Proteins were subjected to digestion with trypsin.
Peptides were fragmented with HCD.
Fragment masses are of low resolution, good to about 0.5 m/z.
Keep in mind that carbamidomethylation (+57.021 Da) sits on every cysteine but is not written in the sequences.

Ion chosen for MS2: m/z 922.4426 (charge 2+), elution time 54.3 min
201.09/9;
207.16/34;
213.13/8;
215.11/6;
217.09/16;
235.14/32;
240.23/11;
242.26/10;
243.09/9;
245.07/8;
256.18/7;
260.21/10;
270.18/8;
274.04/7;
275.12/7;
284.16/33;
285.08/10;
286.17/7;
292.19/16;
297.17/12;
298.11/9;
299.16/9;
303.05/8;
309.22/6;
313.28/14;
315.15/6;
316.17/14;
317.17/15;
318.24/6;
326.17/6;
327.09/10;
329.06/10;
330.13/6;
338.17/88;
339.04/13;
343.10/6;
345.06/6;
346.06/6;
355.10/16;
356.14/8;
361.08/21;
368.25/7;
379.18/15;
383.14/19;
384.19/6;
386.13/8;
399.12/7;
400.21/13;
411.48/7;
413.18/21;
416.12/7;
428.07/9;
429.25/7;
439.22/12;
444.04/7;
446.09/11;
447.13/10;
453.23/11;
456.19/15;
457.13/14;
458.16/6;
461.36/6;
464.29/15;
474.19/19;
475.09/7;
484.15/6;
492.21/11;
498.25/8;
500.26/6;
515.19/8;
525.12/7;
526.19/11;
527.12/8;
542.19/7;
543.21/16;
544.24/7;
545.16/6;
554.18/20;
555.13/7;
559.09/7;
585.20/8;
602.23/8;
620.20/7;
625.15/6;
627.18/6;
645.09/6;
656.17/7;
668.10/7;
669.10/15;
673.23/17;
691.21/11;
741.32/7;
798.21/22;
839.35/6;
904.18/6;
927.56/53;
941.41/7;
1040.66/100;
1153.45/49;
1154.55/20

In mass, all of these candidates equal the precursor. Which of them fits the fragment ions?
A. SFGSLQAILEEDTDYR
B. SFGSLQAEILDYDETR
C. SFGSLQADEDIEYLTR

SFGSLQAILEEDTDYR (A).

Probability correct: 99%
Explained peaks: y2 338.17 | y3 453.23 | y4 554.18 | y5 669.10 | y6 798.21 | y7 927.56 | y8 1040.66 | y9 1153.45 | b2 235.14 | b3 292.19 | b4 379.18 | b5 492.21 | b6 620.20 | b7 691.21 | b2-H2O 217.09 | b3-H2O 274.04 | b4-H2O 361.08 | b5-H2O 474.19 | b6-H2O 602.23 | b7-H2O 673.23 | a2 207.16 | a5 464.29 | b5-H2O isotope 475.09 | y4 isotope 555.13 | y9 isotope 1154.55